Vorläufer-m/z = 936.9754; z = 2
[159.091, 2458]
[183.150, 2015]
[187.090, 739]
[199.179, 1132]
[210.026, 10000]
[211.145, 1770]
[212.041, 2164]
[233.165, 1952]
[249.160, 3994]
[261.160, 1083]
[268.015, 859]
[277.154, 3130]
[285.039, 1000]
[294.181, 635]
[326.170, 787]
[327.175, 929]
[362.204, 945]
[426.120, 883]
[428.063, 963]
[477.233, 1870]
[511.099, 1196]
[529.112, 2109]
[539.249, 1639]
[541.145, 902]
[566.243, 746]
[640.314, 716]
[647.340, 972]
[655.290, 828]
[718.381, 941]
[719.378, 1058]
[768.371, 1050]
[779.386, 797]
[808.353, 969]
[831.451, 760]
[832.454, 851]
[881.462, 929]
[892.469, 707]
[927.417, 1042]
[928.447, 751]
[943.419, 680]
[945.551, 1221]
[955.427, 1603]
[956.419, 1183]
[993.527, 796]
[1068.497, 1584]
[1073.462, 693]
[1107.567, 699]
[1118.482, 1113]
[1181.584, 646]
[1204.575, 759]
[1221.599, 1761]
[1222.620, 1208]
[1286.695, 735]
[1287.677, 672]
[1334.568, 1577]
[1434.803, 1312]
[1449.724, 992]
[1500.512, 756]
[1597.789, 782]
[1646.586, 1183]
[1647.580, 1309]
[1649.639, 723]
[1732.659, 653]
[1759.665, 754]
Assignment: YLFDINNTLDEQIFK
How sure: secure
Modified residues: none; Chemical formula: C87H129N19O27; Theoretical neutral mass: 1871.9305 Da; Share of listed intensity explained: 21%; Cleavages seen: 9 of 14; Measured neutral mass: 1871.936 Da; Order not fixed by the main ion series: Y1-L2, D10-I13, F14-K15
Assignments: 249.16 is a2 | 277.15 is b2 | 1221.60 is y10 | 539.25 is b4 | 1449.72 is y12 | 647.34 is y5-NH3 | 779.39 is y6 | 993.53 is y8 | 1204.58 is y10-NH3 | 928.45 is parent-NH3^2+ | 892.47 is y7 | 1107.57 is y9 | 294.18 is y2

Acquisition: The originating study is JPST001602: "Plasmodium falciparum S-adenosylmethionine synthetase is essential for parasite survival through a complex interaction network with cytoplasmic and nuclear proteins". The sample: organism: Plasmodium falciparum; strain: NF54; extract: streptavidin pull-down of biotinylated proteins; method: nanoLC-MS/MS Orbitrap Exploris 480 DDA positive mode. Protease: trypsin. How were the ions fragmented? By HCD.